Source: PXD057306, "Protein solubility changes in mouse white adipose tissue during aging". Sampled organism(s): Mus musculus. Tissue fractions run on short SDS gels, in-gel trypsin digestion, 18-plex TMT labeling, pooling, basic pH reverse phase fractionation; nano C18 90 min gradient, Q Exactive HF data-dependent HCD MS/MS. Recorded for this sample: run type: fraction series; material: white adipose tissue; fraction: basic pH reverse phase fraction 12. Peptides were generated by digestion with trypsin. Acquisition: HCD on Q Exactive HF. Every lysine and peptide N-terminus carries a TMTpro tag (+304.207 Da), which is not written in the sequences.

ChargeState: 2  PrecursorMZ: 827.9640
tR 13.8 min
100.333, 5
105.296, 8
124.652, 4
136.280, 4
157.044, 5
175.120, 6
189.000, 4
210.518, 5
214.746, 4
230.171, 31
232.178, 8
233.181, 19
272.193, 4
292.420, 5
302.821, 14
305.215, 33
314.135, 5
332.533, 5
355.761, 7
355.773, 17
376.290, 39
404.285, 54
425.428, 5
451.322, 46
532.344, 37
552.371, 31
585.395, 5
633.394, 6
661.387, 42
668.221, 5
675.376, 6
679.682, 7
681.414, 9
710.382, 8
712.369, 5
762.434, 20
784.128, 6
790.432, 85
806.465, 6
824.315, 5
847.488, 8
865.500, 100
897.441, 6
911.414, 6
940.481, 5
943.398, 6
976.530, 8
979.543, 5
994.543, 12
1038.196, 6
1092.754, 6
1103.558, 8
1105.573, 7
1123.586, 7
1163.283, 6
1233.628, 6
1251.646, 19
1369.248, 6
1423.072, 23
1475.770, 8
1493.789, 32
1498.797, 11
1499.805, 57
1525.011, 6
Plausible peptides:
#1 VQEEPSETK (confidence 99%)
Neutral mass: 1653.913 Da
Residues the ladder does not order: P5-S6
Annotated peaks: 305.22 whole tag, 314.14 EPS internal, 376.29 a1, 404.29 b1, 451.32 y1, 532.34 b2, 552.37 y2, 633.39 a3, 661.39 b3, 681.41 y3, 762.43 a4, 790.43 b4, 847.49 y5-H2O, 865.50 y5, 976.53 y6-H2O, 994.54 y6, 1103.56 b7, 1105.57 y7-H2O, 1123.59 y7, 1233.63 y8-H2O, 1251.65 y8